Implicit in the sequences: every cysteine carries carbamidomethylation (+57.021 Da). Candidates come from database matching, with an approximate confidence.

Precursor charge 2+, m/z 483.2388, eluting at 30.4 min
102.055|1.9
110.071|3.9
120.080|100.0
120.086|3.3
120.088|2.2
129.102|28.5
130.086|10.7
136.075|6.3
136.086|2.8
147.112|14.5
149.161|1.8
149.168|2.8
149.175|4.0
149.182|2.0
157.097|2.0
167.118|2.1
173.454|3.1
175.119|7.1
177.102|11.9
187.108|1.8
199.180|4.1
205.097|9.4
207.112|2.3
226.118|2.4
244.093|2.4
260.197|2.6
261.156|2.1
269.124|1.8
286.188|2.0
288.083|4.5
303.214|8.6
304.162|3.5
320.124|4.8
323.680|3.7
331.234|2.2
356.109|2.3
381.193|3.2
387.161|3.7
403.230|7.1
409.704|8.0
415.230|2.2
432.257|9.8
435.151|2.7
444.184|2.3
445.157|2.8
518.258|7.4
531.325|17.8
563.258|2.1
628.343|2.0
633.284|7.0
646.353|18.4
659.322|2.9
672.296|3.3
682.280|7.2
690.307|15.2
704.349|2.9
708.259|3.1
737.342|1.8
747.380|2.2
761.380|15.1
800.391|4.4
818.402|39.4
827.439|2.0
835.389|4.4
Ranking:
1. FGDDVERK	confident, 99%
Modified residues: none; Error: +1.7 ppm; Matched intensity: 69%; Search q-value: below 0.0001; Source protein: Uncharacterized protein (HMPREF0397_1984, D5RFJ9); Residues whose order the peaks leave open: none
Peak labels: 147.112 y1+; 303.214 y2+; 432.257 y3+; 531.325 y4+; 646.353 y5+; 323.680 y5++; 761.380 y6+; 381.193 y6++; 818.402 y7+; 409.704 y7++; 205.097 b2+; 320.124 b3+; 435.151 b4+; 129.102 y1-H2O+; 130.086 y1-NH3+; 286.188 y2-NH3+; 415.230 y3-NH3+; 628.343 y5-H2O+; 800.391 y7-H2O+; 177.102 a2+; 288.083 int. GDD; 102.055 imm(E); 120.080 imm(F)

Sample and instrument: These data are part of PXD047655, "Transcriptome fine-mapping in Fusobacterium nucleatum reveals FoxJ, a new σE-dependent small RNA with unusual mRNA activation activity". Sample from Fusobacterium nucleatum subsp. nucleatum ATCC 23726. The digestion used trypsin. Instrument = Orbitrap Fusion; fragmentation = HCD.